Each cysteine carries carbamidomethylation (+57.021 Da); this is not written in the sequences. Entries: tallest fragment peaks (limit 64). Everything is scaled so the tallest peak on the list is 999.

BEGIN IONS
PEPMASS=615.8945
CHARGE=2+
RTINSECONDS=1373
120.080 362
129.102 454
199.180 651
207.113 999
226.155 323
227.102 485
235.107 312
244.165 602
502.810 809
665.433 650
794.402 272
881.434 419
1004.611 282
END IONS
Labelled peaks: y2 244.165 | y6 665.433 | y9 1004.611 | y9^2+ 502.810 | y1-H2O 129.102 | y2-H2O 226.155 | a2 199.180 | PE internal 227.102
Proposed peptides:
* LIPELPKPVPK	0.90
Modified residues: none
Monoisotopic mass: 1229.7747 Da
Precursor error: -0.2 ppm
Share of listed intensity explained: 64%
Bond coverage: 3 of 10
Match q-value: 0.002

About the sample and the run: Recorded for this sample: material: biological traces on historical clothing; extract: SDS-PAGE single band, trypsin digest. Enzyme used for proteolysis: trypsin. Data were collected on Orbitrap Astral.